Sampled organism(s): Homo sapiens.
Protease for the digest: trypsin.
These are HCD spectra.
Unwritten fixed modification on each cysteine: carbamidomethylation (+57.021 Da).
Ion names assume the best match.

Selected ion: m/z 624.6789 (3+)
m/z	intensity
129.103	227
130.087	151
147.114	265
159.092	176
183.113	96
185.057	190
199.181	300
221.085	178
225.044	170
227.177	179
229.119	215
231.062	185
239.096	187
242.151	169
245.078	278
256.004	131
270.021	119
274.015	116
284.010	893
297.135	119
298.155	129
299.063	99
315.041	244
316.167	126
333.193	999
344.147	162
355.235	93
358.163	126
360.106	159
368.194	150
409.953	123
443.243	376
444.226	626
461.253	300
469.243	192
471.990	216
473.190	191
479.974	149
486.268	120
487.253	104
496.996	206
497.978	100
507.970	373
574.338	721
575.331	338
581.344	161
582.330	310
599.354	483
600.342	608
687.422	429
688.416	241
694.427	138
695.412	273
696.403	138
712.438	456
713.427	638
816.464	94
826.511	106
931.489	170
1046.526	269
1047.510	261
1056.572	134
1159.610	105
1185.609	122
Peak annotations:
147.114: y1 +K
333.193: y2 +W
461.253: y3 +Q
574.338: y4 +I
687.422: y5 +L
816.464: y6 +E
931.489: y7 +D
1046.526: y8 +D
1159.610: y9 +L
487.253: b4
600.342: b5 +I
713.427: b6 +I
826.511: b7 +L
1056.572: b9 +DD
1185.609: b10 +E
129.103: y1-H2O
130.087: y1-NH3
316.167: y2-NH3
443.243: y3-H2O
444.226: y3-NH3
368.194: b3-H2O
469.243: b4-H2O
582.330: b5-H2O
695.412: b6-H2O
696.403: b6-NH3
199.181: internal II-CO
227.177: internal II
229.119: internal LD
231.062: internal DD
242.151: internal IQ
245.078: internal DE
344.147: internal LDD
355.235: internal LIQ
358.163: internal DEL
360.106: internal DDE
473.190: internal LDDE
159.092: immonium W
ID: KQ[Deamidated]QTIILDDELIQWK
Probability correct: 0.55
Other contenders: KQQ[Deamidated]TIILDDELIQWK (confidence 0.40)
These differ only in where the modification sits.
Observed mass: 1871.015 Da